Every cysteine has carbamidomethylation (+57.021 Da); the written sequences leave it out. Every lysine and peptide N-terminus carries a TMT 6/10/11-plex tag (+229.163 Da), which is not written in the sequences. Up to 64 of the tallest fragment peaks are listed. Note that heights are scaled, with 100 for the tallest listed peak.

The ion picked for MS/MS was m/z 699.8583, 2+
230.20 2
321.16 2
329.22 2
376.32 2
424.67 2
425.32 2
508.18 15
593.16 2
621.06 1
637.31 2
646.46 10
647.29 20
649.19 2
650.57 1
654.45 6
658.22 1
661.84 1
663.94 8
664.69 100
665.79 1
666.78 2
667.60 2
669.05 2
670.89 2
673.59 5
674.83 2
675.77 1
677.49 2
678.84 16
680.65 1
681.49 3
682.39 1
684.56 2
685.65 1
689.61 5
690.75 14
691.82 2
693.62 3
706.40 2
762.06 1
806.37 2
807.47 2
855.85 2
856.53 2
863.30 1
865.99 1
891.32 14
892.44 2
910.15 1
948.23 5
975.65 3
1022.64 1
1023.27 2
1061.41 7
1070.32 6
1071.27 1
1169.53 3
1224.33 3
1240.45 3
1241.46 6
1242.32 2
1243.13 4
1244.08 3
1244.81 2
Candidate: VCCIEGIYR
Chance of being right: 0.99
Modifications: only the fixed ones; Calculated monoisotopic mass: 1397.6998 Da; Precursor error: +1.6 ppm; Bond coverage: 4 of 8; Source protein: Voltage-dependent calcium channel gamma-4 subunit (Cacng4, Q9JJV4); Measured neutral mass: 1397.702 Da
Fragment assignments: y(4) 508.18, precursor-H2O 2+ 690.75, b(5) 891.32, b(5) M+1 892.44, b(6) 948.23, b(7) 1061.41, y(8) 1070.32, y(8) M+1 1071.27

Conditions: The biological source of the sample is Mus musculus. Proteins were digested with trypsin. The spectra were recorded with CID fragmentation. Low-resolution MS/MS; allow 0.5 m/z on fragment masses.